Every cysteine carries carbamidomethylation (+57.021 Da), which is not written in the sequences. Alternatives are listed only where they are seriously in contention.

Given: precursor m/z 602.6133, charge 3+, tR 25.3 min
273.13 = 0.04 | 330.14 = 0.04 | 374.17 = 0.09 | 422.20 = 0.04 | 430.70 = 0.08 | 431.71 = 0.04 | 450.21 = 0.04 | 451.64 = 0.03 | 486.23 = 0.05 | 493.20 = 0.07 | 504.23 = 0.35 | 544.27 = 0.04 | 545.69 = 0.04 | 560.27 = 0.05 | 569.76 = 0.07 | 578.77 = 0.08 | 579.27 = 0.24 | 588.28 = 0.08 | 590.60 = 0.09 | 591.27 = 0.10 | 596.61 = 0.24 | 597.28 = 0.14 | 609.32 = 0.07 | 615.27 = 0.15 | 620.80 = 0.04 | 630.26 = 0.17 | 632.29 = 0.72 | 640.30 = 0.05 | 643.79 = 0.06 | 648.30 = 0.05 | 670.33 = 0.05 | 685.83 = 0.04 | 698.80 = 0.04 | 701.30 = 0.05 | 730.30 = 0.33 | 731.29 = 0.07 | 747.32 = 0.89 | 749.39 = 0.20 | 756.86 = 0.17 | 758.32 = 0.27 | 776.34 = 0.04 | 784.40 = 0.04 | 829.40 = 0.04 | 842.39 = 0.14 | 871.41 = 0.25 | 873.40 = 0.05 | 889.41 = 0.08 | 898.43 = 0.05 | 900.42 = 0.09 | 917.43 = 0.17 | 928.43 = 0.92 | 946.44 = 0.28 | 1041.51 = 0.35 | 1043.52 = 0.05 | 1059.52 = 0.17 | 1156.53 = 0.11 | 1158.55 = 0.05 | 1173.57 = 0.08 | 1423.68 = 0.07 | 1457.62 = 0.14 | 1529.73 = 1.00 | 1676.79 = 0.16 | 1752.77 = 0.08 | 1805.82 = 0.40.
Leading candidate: EFAYHAGLGLDQEAER - confident
Modifications: none | Mass error: -11.0 ppm | Share of listed intensity explained: 77% | Backbone bonds with an ion: 9 of 15 | Protein: Dihydroorotate dehydrogenase (quinone), mitochondrial (PDIGIT_LOCUS10199, A0A9W4ULJ8) | Protein positions: 217-232 | Precursor neutral mass: 1804.818 Da
What each peak is: y4+ at 504.23, y5+ at 632.29, y6+ at 747.32, y6++ at 374.17, y8+ at 917.43, y10++ at 544.27, y14+ at 1529.73, y15+ at 1676.79, b7+ at 776.34, b8+ at 889.41, b9+ at 946.44, b10+ at 1059.52, y4-H2O+ at 486.23, y5-NH3+ at 615.27, y6-NH3+ at 730.30, y7-H2O+ at 842.39, y7-NH3++ at 422.20, y8-H2O++ at 450.21, y14-NH3++ at 756.86, b3-H2O+ at 330.14, b4-H2O+ at 493.20, b5-H2O+ at 630.26, b6-H2O+ at 701.30, b7-H2O+ at 758.32, b8-H2O+ at 871.41, b9-H2O+ at 928.43, b10-H2O+ at 1041.51, b11-H2O+ at 1156.53, b11-H2O++ at 578.77, precursor-H2O+++ at 596.61, precursor+ at 1805.82

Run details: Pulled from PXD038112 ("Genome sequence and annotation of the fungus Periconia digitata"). Species of origin: Periconia digitata. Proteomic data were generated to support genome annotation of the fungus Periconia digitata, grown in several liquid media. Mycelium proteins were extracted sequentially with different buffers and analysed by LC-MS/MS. Conditions of this sample: strain: Y3 (CNCM I-4278); material: mycelium. The proteins had been digested by trypsin. Note that the instrument was timsTOF Pro.